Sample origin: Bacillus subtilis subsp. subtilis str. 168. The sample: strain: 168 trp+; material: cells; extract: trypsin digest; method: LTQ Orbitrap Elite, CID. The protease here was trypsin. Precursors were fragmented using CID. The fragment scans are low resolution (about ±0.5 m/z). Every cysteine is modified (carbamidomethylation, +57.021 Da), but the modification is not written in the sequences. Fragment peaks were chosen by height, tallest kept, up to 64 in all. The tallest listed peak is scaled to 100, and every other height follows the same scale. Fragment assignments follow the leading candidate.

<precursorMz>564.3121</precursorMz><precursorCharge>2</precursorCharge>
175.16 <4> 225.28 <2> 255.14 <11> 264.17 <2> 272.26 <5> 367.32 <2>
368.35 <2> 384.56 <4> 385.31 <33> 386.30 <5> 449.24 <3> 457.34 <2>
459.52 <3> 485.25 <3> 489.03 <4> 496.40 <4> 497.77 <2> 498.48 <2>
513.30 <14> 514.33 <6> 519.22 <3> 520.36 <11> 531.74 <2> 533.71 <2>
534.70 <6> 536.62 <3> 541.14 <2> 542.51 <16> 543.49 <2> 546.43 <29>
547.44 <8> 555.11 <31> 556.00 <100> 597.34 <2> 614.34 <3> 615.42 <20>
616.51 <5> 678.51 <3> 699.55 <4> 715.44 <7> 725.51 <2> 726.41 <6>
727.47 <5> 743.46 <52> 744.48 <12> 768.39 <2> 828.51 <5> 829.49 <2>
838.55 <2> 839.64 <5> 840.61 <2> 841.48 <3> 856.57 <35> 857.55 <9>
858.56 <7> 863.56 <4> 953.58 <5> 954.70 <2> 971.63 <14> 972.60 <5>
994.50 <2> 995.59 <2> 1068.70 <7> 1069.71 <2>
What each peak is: 743.46 is b6+, 856.57 is b7+, 385.31 is y3+, 555.11 is prec-H2O++, 615.42 is y5+, 513.30 is b4+, 971.63 is y8+, 744.48 is y6+, 255.14 is y2-NH3+, 857.55 is b7+ iso1, 715.44 is a6+, 828.51 is a7+, 972.60 is y8+ iso1, 386.30 is y3+ iso1, 616.51 is y5+ iso1, 272.26 is y2+, 175.16 is y1+, 841.48 is y7-NH3+, 614.34 is b5+, 725.51 is b6-H2O+, 838.55 is b7-H2O+
What it could be:
1. RLNETELPR (prob. 99%)
Calculated monoisotopic mass: 1126.6095 Da
Order not fixed by the main ion series: L2-N3